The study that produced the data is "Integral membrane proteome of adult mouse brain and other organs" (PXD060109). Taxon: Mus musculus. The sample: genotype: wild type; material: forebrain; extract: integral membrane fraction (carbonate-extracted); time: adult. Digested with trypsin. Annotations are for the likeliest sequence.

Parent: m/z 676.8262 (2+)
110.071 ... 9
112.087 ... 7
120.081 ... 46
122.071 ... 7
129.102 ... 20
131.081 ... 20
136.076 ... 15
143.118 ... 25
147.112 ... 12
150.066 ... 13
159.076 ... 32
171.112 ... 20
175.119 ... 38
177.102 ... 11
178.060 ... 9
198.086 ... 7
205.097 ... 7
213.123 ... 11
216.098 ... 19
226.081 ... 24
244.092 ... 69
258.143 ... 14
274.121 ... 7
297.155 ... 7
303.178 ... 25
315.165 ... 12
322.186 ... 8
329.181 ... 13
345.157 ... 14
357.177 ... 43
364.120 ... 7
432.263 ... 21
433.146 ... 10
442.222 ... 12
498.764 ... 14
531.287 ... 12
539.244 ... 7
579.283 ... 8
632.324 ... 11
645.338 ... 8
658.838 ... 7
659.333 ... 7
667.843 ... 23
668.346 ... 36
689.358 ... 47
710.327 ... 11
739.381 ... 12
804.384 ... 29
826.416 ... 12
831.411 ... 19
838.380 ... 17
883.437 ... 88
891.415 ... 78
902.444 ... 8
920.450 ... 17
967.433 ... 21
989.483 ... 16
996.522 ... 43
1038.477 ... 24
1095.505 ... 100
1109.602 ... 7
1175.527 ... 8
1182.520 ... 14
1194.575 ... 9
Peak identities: 175.119 (y1 +R), 303.178 (y2 +Q), 689.358 (y6), 804.384 (y7 +N[+0.9840]), 891.415 (y8 +S), 1038.477 (y9 +F), 1095.505 (y10 +G), 1194.575 (y11 +V), 159.076 (b2 +SA), 258.143 (b3 +V), 315.165 (b4 +G), 297.155 (b4-H2O), 131.081 (a2), 112.087 (imm. R-NH3), 120.081 (imm. F)
Sequence: SAVGFSN[+0.9840]GSLEQR
How sure: 0.99
Competing matches: -
Precursor mass error: +0.8 ppm; Intensity explained: 37%; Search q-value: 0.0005; Protein: G-protein coupled receptor family C group 5 member B (Gprc5b, Q923Z0); Organism: Mus musculus; Observed mass: 1351.638 Da